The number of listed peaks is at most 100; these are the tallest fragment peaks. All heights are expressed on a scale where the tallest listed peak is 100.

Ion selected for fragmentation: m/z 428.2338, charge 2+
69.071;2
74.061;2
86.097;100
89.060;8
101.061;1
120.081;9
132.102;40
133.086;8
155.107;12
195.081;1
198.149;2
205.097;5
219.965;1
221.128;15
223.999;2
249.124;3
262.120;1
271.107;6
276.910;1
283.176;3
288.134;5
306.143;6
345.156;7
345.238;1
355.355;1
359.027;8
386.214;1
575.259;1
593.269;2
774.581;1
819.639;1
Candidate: TFGFGTIL
Match probability: 0.80
Identified fragments:
74.06,a1
86.10,immonium L/I
120.08,immonium F
132.10,y1
205.10,int(FG)
221.13,a2
249.12,b2
262.12,int(GFG)
288.13,b3-18
306.14,b3
593.27,b6-18

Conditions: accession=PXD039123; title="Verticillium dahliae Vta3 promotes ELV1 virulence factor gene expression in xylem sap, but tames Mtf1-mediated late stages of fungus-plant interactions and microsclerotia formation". The sample comes from Verticillium dahliae JR2. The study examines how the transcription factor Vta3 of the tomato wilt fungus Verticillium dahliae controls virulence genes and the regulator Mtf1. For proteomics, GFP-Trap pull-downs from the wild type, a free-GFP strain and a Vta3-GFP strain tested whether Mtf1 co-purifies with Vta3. Sample details: strain: JR2; material: mycelium; medium: potato dextrose medium; time: 5 days growth; extract: GFP-Trap pull-down eluate. Proteolysis: trypsin. The instrument was Q Exactive HF. Multiply charged fragments may be listed at their singly charged m/z, since the data were charge-deconvoluted.